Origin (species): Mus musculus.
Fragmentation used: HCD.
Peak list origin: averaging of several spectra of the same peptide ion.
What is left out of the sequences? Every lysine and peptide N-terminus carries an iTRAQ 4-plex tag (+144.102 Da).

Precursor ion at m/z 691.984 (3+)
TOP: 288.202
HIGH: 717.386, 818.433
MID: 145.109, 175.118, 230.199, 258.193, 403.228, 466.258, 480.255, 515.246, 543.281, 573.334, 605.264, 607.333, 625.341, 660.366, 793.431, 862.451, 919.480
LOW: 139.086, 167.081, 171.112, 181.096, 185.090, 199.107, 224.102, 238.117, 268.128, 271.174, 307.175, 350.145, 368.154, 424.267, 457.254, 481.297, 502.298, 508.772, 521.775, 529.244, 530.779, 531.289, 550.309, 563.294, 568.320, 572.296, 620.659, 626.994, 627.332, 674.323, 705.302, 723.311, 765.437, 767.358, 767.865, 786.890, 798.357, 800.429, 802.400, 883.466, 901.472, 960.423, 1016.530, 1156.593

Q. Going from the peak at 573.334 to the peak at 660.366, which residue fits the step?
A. The difference is 87.032, which corresponds to serine (S), residue mass 87.032.

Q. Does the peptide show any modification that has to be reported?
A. Yes, as follows: phosphorylation on S3 and phosphorylation on S9.

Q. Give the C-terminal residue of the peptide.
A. The residue is arginine (R).

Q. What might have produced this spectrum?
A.
  LPS(+79.97)GSGPAS(+79.97)PTTGSAVDIR 85%
  LPSGS(+79.97)GPAS(+79.97)PTTGSAVDIR 10%
Same sequence; the site is what is uncertain.

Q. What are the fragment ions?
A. 175.118 -> y1; 288.202 -> y2; 403.228 -> y3; 502.298 -> y4; 573.334 -> y5; 660.366 -> y6; 717.386 -> y7; 818.433 -> y8; 919.480 -> y9; 1016.530 -> y10; 508.772 -> y10++; 258.193 -> b1; 723.311 -> b6; 271.174 -> y2-NH3; 800.429 -> y8-H2O; 901.472 -> y9-H2O; 543.281 -> y11-H3PO4++; 1156.593 -> y12-H3PO4; 424.267 -> b3-H3PO4; 568.320 -> b5-H3PO4; 625.341 -> b6-H3PO4; 705.302 -> b6-H2O; 793.431 -> b8-H3PO4; 960.423 -> b9-H3PO4; 230.199 -> a1; 171.112 -> internal AV; 181.096 -> internal PT-H2O; 199.107 -> internal PT; 515.246 -> internal PTTGSA; 145.109 -> whole tag

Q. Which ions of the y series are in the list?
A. y1, y2, y3, y4, y5, y6, y7, y8, y9 and y10.

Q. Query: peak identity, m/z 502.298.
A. The peak at m/z 502.298 is y4: the last 4 residues (VDIR), charge 1+.

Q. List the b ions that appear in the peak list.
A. b1 and b6.